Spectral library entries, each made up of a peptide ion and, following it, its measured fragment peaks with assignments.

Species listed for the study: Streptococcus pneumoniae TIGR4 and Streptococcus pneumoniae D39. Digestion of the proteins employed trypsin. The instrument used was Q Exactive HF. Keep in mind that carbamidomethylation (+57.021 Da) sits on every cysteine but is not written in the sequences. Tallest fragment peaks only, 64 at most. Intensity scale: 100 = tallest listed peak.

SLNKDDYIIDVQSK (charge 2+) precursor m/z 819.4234
129.102 100 y1-H2O
136.075 26 imm Y
173.128 75 a2
201.122 30 b2
221.024 24
226.118 39
234.143 52 y2
283.599 23
344.190 26 y3-H2O
345.177 40 y3-NH3
394.120 21 internal DDY
461.271 52 y4
558.270 23
576.289 34 y5
673.312 23 b6
689.390 34 y6
826.432 27
965.575 30
988.493 34
1007.062 24
1195.563 40 y10
Conf.: confident